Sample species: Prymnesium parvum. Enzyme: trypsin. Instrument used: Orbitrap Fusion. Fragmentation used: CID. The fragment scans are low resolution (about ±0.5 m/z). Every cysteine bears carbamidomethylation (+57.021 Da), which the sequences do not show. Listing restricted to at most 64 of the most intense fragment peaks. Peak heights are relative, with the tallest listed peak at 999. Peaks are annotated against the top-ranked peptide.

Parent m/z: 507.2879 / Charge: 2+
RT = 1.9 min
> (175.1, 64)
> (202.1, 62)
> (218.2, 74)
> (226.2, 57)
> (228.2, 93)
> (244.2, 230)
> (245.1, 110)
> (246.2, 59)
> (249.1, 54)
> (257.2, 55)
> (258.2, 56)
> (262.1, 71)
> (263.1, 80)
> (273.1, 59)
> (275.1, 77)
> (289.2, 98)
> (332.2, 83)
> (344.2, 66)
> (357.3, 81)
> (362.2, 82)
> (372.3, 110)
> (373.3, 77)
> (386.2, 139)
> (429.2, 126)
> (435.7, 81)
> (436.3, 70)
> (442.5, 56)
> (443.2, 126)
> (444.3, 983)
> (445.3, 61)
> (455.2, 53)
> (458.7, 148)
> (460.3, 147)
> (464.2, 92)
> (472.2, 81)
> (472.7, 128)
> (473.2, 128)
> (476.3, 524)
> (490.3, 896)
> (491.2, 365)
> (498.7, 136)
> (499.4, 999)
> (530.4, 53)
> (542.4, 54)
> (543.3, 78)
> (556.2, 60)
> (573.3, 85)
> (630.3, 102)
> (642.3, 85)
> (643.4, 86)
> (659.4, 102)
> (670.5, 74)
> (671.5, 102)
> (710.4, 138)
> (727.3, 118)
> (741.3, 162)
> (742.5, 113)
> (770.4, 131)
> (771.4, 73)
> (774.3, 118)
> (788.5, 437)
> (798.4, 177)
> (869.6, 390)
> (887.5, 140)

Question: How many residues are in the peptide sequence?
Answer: Length: 11 residues.

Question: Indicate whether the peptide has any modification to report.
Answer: No, none to report.

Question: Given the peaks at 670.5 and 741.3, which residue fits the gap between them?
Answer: The observed gap, 70.8, agrees with the residue mass of alanine (A), 71.0.

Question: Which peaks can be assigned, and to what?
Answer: 244.2 (y2); 372.3 (y3); 443.2 (y4); 542.4 (y5); 670.5 (y6); 741.3 (y7); 869.6 (y9); 202.1 (b3); 273.1 (b4); 344.2 (b5); 472.2 (b6); 642.3 (b8); 770.4 (b9); 226.2 (y2-H2O); 455.2 (b6-NH3); 543.3 (a7); 771.4 (b9 isotope)

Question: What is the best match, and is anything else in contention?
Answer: SGGAAQVAKPK
Assignment confidence: 99%
Lower-ranked matches: n/a

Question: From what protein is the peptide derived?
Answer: Adaptor protein ClpS core domain-containing protein (AB1Y20_000220, A0AB34K4Q7), residues 67 to 77.

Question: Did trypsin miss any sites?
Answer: The peptide contains none.

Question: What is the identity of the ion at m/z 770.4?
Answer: That's b9 at m/z 770.4, in other words the first 9 residues (SGGAAQVAK), charge 1+.

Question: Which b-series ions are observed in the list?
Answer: b3, b4, b5, b6, b8 and b9.